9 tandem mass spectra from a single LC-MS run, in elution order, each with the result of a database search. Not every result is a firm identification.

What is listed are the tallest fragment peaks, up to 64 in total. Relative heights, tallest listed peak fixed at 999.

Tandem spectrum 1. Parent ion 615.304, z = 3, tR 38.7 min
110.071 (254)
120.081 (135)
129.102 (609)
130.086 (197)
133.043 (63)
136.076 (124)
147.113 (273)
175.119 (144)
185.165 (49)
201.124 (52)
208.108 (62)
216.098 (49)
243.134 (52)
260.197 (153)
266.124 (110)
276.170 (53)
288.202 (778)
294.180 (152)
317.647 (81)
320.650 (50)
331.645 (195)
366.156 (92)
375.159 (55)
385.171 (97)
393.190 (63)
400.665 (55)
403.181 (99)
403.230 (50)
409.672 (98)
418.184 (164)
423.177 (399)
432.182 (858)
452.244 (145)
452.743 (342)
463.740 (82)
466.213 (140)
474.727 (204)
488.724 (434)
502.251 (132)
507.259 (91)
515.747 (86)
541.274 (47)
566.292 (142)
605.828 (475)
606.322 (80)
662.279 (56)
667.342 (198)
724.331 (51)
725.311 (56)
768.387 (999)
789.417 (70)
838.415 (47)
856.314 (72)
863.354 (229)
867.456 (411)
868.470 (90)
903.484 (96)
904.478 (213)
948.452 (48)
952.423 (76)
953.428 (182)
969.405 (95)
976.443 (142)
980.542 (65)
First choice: HQHVC[Carbamidomethyl]SNLVTTYDLR isolated at M+1
Estimated confidence: near certain
Alternative assignments: none found
Bonds covered: 13 of 14; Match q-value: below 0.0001; Protein: Extracellular matrix organizing protein FRAS1 (FRAS1, Q86XX4); Precursor neutral mass: 1842.890 Da (M+1 peak); Order not fixed by the main ion series: H1-Q2
Peak assignments:
175.119 → y1
288.202 → y2
403.230 → y3
566.292 → y4
667.342 → y5
768.387 → y6
867.456 → y7
980.542 → y8
266.124 → b2
403.181 → b3
502.251 → b4
662.279 → b5
331.645 → b5++
375.159 → b6++
863.354 → b7
432.182 → b7++
976.443 → b8
488.724 → b8++
385.171 → b3-H2O
366.156 → b6-H2O++
423.177 → b7-H2O++
948.452 → a8
201.124 → internal VT
110.071 → imm H
133.043 → imm C(cam)
136.076 → imm Y

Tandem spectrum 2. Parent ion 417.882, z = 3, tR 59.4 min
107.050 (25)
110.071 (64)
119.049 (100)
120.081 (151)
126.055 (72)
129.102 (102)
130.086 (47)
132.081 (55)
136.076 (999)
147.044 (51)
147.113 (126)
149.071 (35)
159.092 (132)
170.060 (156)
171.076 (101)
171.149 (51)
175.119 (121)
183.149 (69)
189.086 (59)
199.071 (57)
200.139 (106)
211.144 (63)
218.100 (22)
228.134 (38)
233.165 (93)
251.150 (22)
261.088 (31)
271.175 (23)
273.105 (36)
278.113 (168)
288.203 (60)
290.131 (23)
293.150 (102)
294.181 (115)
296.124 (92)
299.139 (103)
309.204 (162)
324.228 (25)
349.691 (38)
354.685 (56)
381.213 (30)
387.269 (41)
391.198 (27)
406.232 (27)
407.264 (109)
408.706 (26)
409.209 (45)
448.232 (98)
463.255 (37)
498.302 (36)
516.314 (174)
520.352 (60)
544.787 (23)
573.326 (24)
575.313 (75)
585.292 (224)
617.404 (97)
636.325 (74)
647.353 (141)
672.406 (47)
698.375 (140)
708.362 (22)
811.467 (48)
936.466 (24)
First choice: YYNLLHC[Carbamidomethyl]LR
Estimated confidence: near certain
Alternative assignments: none found
Bonds covered: 8 of 8; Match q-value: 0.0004; Protein: Prolactin (PRL, P01236); Precursor neutral mass: 1250.624 Da; Peptide ends: one end was not made by the enzyme; Order not fixed by the main ion series: none
Peak assignments:
175.119 → y1
288.203 → y2
448.232 → y3
585.292 → y4
293.150 → y4++
698.375 → y5
349.691 → y5++
811.467 → y6
406.232 → y6++
463.255 → y7++
544.787 → y8++
271.175 → y2-NH3
299.139 → a2
391.198 → internal YNL
110.071 → imm H
136.076 → imm Y

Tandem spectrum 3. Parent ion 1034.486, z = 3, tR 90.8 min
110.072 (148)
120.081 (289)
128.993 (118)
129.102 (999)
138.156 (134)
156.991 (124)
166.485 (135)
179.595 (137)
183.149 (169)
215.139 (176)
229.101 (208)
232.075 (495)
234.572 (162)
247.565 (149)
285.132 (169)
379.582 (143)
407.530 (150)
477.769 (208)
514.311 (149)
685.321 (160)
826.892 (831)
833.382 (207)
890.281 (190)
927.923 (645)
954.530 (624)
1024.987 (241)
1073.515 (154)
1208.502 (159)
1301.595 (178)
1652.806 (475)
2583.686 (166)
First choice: AC[Carbamidomethyl]KPDLSAETPMFPGN[Deamidated]GDEQPLTENPRK isolated at M+1
Estimated confidence: toss-up
Alternative assignments: AC[Carbamidomethyl]KPDLSAETPMFPGNGDEQ[Deamidated]PLTENPRK isolated at M+1, long shot
Precursor neutral mass: 3100.436 Da (M+1 peak)
Peak assignments under the best match:
514.311 → y4
954.530 → y8
477.769 → y8++
1652.806 → y15
826.892 → y15++
232.075 → b2
685.321 → b6
1301.595 → b12
129.102 → y1-H2O
215.139 → internal LT
229.101 → internal PM
120.081 → imm F

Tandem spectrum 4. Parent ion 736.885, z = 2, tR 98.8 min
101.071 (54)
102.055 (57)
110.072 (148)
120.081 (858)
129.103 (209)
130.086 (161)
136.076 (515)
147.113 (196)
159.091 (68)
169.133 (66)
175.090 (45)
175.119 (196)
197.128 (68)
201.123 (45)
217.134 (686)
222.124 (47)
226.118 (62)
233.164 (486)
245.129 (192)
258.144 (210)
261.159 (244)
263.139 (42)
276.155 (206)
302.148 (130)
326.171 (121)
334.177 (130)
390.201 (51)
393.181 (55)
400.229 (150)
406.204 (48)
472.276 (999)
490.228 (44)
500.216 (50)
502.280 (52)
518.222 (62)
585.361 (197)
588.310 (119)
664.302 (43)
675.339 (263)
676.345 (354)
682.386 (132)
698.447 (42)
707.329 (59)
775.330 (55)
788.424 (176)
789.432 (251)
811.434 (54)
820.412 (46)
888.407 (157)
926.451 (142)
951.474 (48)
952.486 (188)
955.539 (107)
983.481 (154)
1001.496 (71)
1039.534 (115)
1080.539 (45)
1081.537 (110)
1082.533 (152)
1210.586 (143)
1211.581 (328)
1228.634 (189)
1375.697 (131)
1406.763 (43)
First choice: PFGSEEQLLPVEK
Estimated confidence: near certain
Alternative assignments: none found
Bonds covered: 9 of 12; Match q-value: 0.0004; Protein: U5 small nuclear ribonucleoprotein 200 kDa helicase (SNRNP200, O75643); Precursor neutral mass: 1471.755 Da; Order not fixed by the main ion series: S4-E5, E6-Q7, P10-V11
Peak assignments:
147.113 → y1
276.155 → y2
472.276 → y4
585.361 → y5
698.447 → y6
955.539 → y8
1228.634 → y11
1375.697 → y12
245.129 → b2
302.148 → b3
518.222 → b5
775.330 → b7
888.407 → b8
1001.496 → b9
129.103 → y1-H2O
130.086 → y1-NH3
258.144 → y2-H2O
500.216 → b5-H2O
983.481 → b9-H2O
1080.539 → b10-H2O
1081.537 → b10-NH3
217.134 → a2
490.228 → a5
169.133 → internal PV-CO
197.128 → internal PV
326.171 → internal PVE
101.071 → imm Q
102.055 → imm E
120.081 → imm F

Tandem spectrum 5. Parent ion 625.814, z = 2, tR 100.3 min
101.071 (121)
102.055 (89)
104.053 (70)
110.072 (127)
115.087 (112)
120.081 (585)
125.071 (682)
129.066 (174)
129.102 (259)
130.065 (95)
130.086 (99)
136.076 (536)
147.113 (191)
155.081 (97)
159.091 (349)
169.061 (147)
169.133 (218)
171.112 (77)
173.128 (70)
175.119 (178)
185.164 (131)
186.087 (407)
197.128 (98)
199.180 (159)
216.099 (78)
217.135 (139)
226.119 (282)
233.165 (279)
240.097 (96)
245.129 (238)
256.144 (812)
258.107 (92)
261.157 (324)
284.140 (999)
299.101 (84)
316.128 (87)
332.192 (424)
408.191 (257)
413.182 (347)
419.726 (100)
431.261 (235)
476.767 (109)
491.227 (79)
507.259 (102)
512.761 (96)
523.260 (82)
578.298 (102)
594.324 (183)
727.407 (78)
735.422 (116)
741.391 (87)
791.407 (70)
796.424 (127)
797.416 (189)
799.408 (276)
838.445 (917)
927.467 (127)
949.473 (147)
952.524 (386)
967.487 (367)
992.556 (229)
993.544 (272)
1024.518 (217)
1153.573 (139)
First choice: PWEPFYVAGGK
Estimated confidence: near certain
Alternative assignments: none found
Bonds covered: 9 of 10; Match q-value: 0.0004; Protein: Beta-1,4-glucuronyltransferase 1 (B4GAT1, O43505); Precursor neutral mass: 1249.613 Da; Peptide ends: one end was not made by the enzyme; Order not fixed by the main ion series: none
Peak assignments:
147.113 → y1
261.157 → y3
332.192 → y4
431.261 → y5
594.324 → y6
741.391 → y7
838.445 → y8
419.726 → y8++
967.487 → y9
1153.573 → y10
284.140 → b2
413.182 → b3
129.102 → y1-H2O
130.086 → y1-NH3
949.473 → y9-H2O
256.144 → a2
101.071 → internal AG-CO
129.066 → internal AG
171.112 → internal VA
186.087 → internal AGG
217.135 → internal PF-CO
245.129 → internal PF
316.128 → internal WE
408.191 → internal PFY
507.259 → internal PFYV
578.298 → internal PFYVA
102.055 → imm E
120.081 → imm F
136.076 → imm Y
159.091 → imm W

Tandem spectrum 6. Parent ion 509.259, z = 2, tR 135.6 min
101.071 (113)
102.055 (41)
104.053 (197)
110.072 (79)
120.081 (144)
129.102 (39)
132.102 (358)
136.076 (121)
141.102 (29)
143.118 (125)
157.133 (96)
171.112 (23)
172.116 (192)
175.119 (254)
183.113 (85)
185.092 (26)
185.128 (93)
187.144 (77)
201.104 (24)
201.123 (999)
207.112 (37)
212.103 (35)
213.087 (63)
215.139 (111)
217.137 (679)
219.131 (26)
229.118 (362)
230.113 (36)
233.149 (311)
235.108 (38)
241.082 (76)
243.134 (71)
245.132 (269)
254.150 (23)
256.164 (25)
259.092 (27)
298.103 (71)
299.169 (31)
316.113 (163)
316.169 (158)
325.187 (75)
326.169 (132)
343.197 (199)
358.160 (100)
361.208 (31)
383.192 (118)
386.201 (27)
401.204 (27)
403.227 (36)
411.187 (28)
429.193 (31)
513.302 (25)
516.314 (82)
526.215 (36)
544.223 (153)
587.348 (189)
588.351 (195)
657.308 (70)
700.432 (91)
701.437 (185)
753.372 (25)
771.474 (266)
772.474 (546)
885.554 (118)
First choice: DLEEGIQTL
Estimated confidence: near certain
Alternative assignments: none found
Bonds covered: 6 of 8; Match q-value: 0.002; Precursor neutral mass: 1016.503 Da; Peptide ends: one end was not made by the enzyme; Order not fixed by the main ion series: D1-L2, E4-G5
Peak assignments:
132.102 → y1
233.149 → y2
361.208 → y3
229.118 → b2
358.160 → b3
544.223 → b5
657.308 → b6
215.139 → y2-H2O
343.197 → y3-H2O
513.302 → y5-H2O
526.215 → b5-H2O
201.123 → a2
298.103 → internal EEG-H2O
299.169 → internal GIQ
316.113 → internal EEG
101.071 → imm Q
102.055 → imm E

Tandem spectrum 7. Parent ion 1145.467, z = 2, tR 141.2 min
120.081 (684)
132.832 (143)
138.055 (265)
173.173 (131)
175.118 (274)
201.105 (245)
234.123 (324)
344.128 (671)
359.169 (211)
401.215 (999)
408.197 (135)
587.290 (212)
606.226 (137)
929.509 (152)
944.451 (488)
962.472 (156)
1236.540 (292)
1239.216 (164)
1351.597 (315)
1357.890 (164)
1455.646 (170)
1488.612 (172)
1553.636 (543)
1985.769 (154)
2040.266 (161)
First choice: NFPMDMSDDYETQQWPER isolated at M+1
Estimated confidence: near certain
Alternative assignments: none found
Bonds covered: 9 of 17; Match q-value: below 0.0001; Protein: Secretogranin-2 (SCG2, P13521); Precursor neutral mass: 2288.919 Da (M+1 peak); Order not fixed by the main ion series: N1-P3, M4-M6, S7-D8, Y10-E11, T12-Q14
Peak assignments:
175.118 → y1
401.215 → y3
587.290 → y4
944.451 → y7
1236.540 → y9
1351.597 → y10
1553.636 → y12
359.169 → b3
1985.769 → b16
234.123 → a2
344.128 → internal PMD
120.081 → imm F

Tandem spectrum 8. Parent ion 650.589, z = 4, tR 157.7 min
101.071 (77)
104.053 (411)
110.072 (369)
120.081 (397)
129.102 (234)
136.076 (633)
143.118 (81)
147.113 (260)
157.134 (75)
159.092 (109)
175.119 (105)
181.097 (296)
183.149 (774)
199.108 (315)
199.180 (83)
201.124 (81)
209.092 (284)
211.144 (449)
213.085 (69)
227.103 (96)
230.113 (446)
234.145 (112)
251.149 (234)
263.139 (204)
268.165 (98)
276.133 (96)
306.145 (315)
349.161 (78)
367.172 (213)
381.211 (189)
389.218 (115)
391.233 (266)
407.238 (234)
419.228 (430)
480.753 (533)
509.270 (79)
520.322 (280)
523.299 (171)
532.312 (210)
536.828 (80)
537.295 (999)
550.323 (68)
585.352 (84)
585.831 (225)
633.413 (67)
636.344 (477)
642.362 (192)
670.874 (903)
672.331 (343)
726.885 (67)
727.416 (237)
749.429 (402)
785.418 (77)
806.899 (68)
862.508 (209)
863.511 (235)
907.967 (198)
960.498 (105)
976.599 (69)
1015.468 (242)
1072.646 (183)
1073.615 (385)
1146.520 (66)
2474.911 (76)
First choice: IRPGGVHQDLPLGLMDDIYQFSK
Estimated confidence: near certain
Alternative assignments: none found
Bonds covered: 12 of 22; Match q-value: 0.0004; Protein: NADH dehydrogenase [ubiquinone] iron-sulfur protein 2, mitochondrial (NDUFS2, O75306); Precursor neutral mass: 2598.327 Da; Peptide ends: one end was not made by the enzyme; Order not fixed by the main ion series: I1-D9, P11-L12
Peak assignments:
147.113 → y1
234.145 → y2
381.211 → y3
509.270 → y4
672.331 → y5
785.418 → y6
1015.468 → y8
1146.520 → y9
960.498 → b9
480.753 → b9++
537.295 → b10++
642.362 → b12++
670.874 → b13++
727.416 → b14++
907.967 → b17++
129.102 → y1-H2O
175.119 → b3-H2O++
407.238 → b4-NH3
183.149 → internal LP-CO
211.144 → internal LP
268.165 → internal PLG
276.133 → internal QF
101.071 → imm Q
104.053 → imm M
110.072 → imm H
120.081 → imm F
136.076 → imm Y

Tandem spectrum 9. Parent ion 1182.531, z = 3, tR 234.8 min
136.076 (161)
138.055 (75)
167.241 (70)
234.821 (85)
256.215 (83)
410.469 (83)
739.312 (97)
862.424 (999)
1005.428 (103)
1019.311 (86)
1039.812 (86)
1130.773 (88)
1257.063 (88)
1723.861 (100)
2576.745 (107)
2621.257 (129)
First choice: DGEGSC[Carbamidomethyl]YTSLISDIC[Carbamidomethyl]YPPQEDSTYFTGILQK isolated at M+1
Estimated confidence: toss-up
Alternative assignments: none found
Precursor neutral mass: 3544.571 Da (M+1 peak)
Peak assignments:
1723.861 → y15
862.424 → y15++
136.076 → imm Y

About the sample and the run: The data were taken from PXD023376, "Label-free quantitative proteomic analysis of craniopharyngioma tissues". This one is from Homo sapiens. The sample: material: tumor tissue; clinical group: adamantinomatous craniopharyngioma. Protein digestion was performed with trypsin. The fragmentation method was HCD, and the measurements were made on Q Exactive Plus.